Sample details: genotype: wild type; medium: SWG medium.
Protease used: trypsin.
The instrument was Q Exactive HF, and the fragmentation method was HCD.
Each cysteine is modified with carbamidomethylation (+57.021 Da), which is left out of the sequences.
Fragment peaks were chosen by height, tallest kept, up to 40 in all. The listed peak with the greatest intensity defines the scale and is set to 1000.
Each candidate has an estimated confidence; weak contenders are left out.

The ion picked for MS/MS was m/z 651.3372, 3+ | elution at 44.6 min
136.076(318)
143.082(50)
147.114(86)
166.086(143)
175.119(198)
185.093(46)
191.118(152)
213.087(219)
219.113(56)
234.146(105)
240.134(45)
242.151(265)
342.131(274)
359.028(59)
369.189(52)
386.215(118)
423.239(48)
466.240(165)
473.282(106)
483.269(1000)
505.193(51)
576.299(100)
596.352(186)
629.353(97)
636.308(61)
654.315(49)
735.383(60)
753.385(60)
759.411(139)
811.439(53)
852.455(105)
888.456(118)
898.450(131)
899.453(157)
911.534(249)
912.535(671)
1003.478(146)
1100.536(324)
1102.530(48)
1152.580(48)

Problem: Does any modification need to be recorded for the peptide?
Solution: No.

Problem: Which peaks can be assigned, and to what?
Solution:
175.119 y1
386.215 y3
483.269 y4
596.352 y5
759.411 y6
888.456 y7
1003.478 y8
1100.536 y9
654.315 b8
753.385 b9
852.455 b10
369.189 y3-NH3
466.240 y4-NH3
636.308 b8-H2O
735.383 b9-H2O
143.082 internal AA
185.093 internal PD-CO
213.087 internal PD
240.134 internal PAA
242.151 internal AAV
342.131 internal PDE
505.193 internal PDEY
136.076 immonium Y

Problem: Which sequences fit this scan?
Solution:
- ATGQGPAAVVPDEYLPPNR: firm, 99%

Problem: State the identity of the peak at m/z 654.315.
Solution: m/z 654.315 = b8; the first 8 residues (ATGQGPAA), charge 1+.